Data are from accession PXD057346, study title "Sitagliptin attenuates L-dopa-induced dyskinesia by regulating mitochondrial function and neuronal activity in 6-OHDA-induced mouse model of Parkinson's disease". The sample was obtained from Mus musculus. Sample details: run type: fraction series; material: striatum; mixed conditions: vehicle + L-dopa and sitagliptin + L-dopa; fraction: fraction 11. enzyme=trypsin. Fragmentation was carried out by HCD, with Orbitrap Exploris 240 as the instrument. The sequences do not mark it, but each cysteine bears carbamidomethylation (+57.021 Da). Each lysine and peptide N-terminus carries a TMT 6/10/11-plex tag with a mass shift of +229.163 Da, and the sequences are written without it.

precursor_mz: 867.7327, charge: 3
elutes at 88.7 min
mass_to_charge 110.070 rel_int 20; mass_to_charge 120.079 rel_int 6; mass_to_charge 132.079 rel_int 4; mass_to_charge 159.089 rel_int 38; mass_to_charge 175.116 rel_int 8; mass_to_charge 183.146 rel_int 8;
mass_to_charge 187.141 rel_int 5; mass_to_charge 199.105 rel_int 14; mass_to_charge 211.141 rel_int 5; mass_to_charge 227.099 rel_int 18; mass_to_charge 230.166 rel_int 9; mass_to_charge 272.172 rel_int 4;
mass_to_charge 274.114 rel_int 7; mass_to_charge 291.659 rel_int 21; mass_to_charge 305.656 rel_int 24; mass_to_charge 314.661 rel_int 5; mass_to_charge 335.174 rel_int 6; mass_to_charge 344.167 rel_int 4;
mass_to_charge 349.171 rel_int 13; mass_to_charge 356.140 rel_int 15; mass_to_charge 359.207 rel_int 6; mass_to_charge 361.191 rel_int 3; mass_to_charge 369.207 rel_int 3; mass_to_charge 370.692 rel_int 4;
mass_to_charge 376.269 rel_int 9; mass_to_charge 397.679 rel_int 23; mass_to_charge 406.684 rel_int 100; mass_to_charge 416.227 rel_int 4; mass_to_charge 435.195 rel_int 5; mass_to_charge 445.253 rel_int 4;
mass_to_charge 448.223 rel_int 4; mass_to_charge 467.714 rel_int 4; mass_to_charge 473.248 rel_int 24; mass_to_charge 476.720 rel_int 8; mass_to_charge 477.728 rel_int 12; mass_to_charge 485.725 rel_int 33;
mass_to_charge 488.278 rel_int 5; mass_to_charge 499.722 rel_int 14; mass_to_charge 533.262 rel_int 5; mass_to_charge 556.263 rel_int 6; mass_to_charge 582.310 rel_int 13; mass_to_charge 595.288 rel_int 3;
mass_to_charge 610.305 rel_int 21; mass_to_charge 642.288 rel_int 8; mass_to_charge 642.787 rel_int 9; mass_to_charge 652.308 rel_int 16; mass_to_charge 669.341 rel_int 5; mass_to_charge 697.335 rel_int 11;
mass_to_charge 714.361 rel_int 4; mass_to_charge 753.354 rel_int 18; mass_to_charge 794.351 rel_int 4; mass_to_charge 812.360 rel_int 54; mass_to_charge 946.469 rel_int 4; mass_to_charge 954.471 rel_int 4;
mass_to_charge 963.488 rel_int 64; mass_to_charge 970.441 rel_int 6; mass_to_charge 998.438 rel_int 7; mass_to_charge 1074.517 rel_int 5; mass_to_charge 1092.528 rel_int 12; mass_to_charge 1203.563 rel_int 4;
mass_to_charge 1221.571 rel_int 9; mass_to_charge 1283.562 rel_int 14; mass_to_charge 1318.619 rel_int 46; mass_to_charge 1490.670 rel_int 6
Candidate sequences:
1. EGGHSDWLGDPEEPLTGFSWR (confidence 0.99)
Modified residues: only the fixed ones
Calculated mass: 2600.2135 Da
Explained intensity: 84%
Protein's organism: Mus musculus
Residues the ladder does not order: G9-D10, P14-L15
Labelled peaks: 110.070 immonium H | 120.079 immonium F | 159.089 immonium W | 175.116 y1 | 183.146 PL-CO internal | 199.105 PE-CO internal | 211.141 PL internal | 227.099 PE internal | 230.166 whole tag | 274.114 SW internal | 305.656 b4^2 | 344.167 y2-NH3 | 349.171 b5^2 | 356.140 PEE internal | 359.207 b1 | 361.191 y2 | 369.207 PLTG internal | 397.679 b6-H2O^2 | 406.684 b6^2 | 416.227 b2 | 445.253 a3 | 448.223 y3 | 473.248 b3 | 499.722 b7^2 | 556.263 b8^2 | 582.310 a4 | 595.288 y4 | 610.305 b4 | 642.288 b10^2 | 642.787 b10^2 iso1 | 652.308 y5 | 669.341 a5 | 697.335 b5 | 753.354 y6 | 794.351 b6-H2O | 812.360 b6 | 946.469 y8-NH3 | 963.488 y8 | 970.441 a7 | 998.438 b7 | 1074.517 y9-H2O | 1092.528 y9 | 1203.563 y10-H2O | 1221.571 y10 | 1283.562 b10 | 1318.619 y11 | 1490.670 y13